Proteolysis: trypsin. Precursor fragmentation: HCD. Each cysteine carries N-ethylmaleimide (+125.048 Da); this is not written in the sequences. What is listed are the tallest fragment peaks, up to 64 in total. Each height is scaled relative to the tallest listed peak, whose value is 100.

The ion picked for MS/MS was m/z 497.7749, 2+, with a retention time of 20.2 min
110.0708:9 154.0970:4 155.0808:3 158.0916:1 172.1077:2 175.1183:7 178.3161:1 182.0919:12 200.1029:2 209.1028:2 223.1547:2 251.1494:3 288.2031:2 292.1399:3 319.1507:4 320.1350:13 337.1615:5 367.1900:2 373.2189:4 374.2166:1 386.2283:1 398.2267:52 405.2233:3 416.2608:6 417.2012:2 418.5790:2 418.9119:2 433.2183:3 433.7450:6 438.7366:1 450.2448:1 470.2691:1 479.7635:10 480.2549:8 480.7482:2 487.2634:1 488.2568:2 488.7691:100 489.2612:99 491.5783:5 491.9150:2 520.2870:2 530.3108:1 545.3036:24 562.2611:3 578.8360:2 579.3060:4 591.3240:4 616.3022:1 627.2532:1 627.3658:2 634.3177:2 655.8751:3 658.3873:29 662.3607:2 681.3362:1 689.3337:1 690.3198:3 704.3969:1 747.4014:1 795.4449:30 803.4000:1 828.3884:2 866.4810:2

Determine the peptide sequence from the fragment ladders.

Precursor m/z 497.7749, charge 2+, neutral mass 993.535 Da.

y ions: C-terminus first, starting mass water plus a proton (19.018):
y1 175.1183: +156.1005 = R
y2 288.2031: +113.0848 = L/I
y3 416.2608: +128.0577 = Q
y4 545.3036: +129.0428 = E
y5 658.3873: +113.0837 = L/I
y6 795.4449: +137.0576 = H
y7 866.4810: +71.0361 = A
Intact peptide (MH+) less the final y ion: 128.06 = Q

Start at 1.007 (a proton) and follow the b series from the N-terminus:
b2 200.1029: +199.0956 = a gap that could be A + Q
b3 337.1615: +137.0586 = H
b4 450.2448: +113.0833 = L/I

The spectrum matches QAHLEQIR, whose calculated mass is 993.536 Da. Note that the steps do not separate L from I.

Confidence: 99%
Matched peaks: precursor-H2O++ 488.77; precursor-NH3++ 489.26; y6++ 398.23; y6 795.44; y5 658.39; y4 545.30; b3-NH3 320.14; b2-H2O 182.09; H immonium 110.07; y1 175.12; y3 416.26; y7++ 433.75; b3 337.16; b3-H2O 319.15; b4-NH3 433.22; b5-NH3 562.26; b6-NH3 690.32; internal HL 251.15; a2 172.11; y7 866.48; y2 288.20; internal HL-CO 223.15; b2 200.10; internal AH 209.10; b6-H2O 689.33; y1-NH3 158.09; b7-NH3 803.40; b4 450.24